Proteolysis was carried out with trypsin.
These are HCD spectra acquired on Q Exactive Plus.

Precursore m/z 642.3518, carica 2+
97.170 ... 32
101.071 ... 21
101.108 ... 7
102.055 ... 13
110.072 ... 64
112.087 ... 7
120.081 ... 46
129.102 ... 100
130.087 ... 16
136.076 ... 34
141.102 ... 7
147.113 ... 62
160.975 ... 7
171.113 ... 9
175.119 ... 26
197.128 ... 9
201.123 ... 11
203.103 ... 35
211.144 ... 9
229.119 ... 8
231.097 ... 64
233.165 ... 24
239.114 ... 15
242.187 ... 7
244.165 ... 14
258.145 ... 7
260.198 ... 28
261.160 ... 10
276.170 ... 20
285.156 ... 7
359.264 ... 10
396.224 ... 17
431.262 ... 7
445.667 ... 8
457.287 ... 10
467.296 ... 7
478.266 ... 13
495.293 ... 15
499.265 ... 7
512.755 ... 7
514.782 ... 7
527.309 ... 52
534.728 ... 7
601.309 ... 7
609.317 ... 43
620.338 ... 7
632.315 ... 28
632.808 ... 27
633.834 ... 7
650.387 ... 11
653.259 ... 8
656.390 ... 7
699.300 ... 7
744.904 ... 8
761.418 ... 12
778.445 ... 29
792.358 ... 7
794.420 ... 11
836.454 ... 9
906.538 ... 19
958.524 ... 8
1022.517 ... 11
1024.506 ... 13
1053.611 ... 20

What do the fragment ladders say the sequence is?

With m/z 642.3518 and charge 2+, the precursor has a neutral mass of 1282.689 Da.

y ions read from the C-terminal end; the starting point is water plus a proton (19.018):
y1 147.113: +128.095 = K
y2 260.198: +113.085 = L/I
y3 359.264: +99.066 = V
y5 650.387: +291.123 = possibly Q + Y
y6 778.445: +128.058 = Q
y7 906.538: +128.093 = K
y8 1053.611: +147.073 = F
Remaining mass between the last y ion and MH+: 230.09 = possibly E + T

Beginning at a proton (1.007), read the b ions from the N-terminus:
b2 231.097: +230.090 = possibly E + T, or M + V
b? 1024.506: +793.409 = a gap, not read here
From the final b ion to the full peptide (MH+, water subtracted): 241.18 = possibly K + L/I

From these steps alone: [230.090]FKQ[291.123]VLK. Any L could be I.

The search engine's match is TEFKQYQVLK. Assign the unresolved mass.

TE accounts for the 230.090 gap (calc. 230.090).
YQ accounts for the 291.123 gap (calc. 291.122).
Calculated mass 1282.692 Da; observed 1282.689 Da.

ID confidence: very high, 99%
Interpreted peaks: {"y_1-H2O": 129.102, "b_2": 231.097, "y_1": 147.113, "y_8^2": 527.309, "Imm-F": 120.081, "a_2": 203.103, "Imm-Y": 136.076, "y_6": 778.445, "y_2": 260.198, "Imm-Q": 101.071, "y_8": 1053.611, "y_7": 906.538, "y_1-NH3": 130.087, "b_8": 1024.506, "Imm-E": 102.055, "y_6-NH3": 761.418, "y_5": 650.387, "y_3": 359.264, "prec-NH3^2": 633.834, "b_8^2": 512.755, "Imm-K": 101.108, "y_2-H2O": 242.187}